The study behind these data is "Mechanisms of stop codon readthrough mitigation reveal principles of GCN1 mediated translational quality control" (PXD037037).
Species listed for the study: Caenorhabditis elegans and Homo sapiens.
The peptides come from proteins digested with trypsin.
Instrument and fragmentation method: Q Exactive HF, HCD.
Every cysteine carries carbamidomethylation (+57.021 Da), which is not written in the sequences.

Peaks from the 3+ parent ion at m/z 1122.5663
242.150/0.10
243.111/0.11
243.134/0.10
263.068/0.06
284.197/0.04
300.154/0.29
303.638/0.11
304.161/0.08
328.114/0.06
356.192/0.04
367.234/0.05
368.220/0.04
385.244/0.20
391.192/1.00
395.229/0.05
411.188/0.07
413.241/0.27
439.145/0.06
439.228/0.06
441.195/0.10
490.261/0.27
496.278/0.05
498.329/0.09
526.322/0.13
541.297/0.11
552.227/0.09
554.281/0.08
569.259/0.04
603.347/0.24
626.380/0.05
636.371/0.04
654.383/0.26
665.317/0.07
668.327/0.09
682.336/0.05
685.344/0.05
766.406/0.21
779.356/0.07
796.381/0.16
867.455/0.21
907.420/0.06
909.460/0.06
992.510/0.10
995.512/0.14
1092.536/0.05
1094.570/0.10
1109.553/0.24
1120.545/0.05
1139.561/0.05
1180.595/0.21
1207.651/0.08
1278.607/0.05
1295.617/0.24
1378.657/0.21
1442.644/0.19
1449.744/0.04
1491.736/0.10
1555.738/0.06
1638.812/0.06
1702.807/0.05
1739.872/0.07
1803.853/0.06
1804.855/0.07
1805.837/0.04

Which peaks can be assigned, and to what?
ion	m/z
internal-IQ	242.150
b2+	243.134
internal-M[+15.9949]D	263.068
internal-GLI	284.197
b3+	300.154
y2+	304.161
internal-PDD	328.114
internal-INQ	356.192
a4+	385.244
y3+	391.192
b4-H2O+	395.229
b4+	413.241
internal-PDDL	441.195
y4+	490.261
a5+	498.329
b5+	526.322
internal-PDDLI	554.281
y5+	603.347
b6-H2O+	636.371
b6+	654.383
internal-PDDLIN	668.327
y6+	766.406
y7+	867.455
y8+	995.512
y9-NH3+	1092.536
b10+	1094.570
y9+	1109.553
y10+	1180.595
b11+	1207.651
y11+	1295.617
y12-CH4SO+	1378.657
y12+	1442.644
b13+	1449.744
y13-CH4SO+	1491.736
y13+	1555.738
y14-CH4SO+	1638.812
y14+	1702.807
y15+	1803.853
y15+ 13C	1804.855

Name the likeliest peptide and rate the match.
LEGLIQPDDLINQLTFIM[+15.9949]DANQTYLVSER
Est. probability: 99%

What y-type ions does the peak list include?
y2, y3, y4, y5, y6, y7, y8, y9, y10, y11, y12, y13, y14 and y15.